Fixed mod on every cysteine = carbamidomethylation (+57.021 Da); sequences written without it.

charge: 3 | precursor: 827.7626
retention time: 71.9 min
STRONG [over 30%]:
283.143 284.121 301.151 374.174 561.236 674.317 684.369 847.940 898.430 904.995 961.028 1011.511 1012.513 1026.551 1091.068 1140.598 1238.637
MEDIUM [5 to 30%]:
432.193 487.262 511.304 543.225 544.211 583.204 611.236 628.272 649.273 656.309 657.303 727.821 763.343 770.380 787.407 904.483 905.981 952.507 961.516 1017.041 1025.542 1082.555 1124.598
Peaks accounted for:
511.304 y4
898.430 y7
1011.511 y8
1124.598 y9
1238.637 y10
847.940 y15 2+
904.483 y16 2+
961.028 y17 2+
1025.542 y18 2+
1091.068 y19 2+
1140.598 y20 2+
301.151 b3
432.193 b4
561.236 b5
674.317 b6
787.407 b7
952.507 y17-NH3 2+
1017.041 y18-NH3 2+
1082.555 y19-NH3 2+
283.143 b3-H2O
284.121 b3-NH3
543.225 b5-H2O
544.211 b5-NH3
656.309 b6-H2O
770.380 b7-NH3
374.174 int(MEL)
487.262 int(MELI)
1012.513 y8 isotope
Candidates, best first: {"NSVMELIANGTLNILEEENHIK": "near certain"}
Modifications: none
Theoretical neutral mass: 2480.2581 Da
Intensity explained: 78%
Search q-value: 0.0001
Protein: Exportin-5 (XPO5, Q9HAV4)
Precursor neutral mass: 2480.266 Da
Residues the ladder does not order: N1-S2, A8-L12, N19-K22

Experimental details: Sampled organism(s): Homo sapiens. Recorded for this sample: strain: FreeStyle 293-F; material: cells; treatment: glucagon (1-29); dose: 1 µM; time: 10 min. The proteins had been digested by trypsin.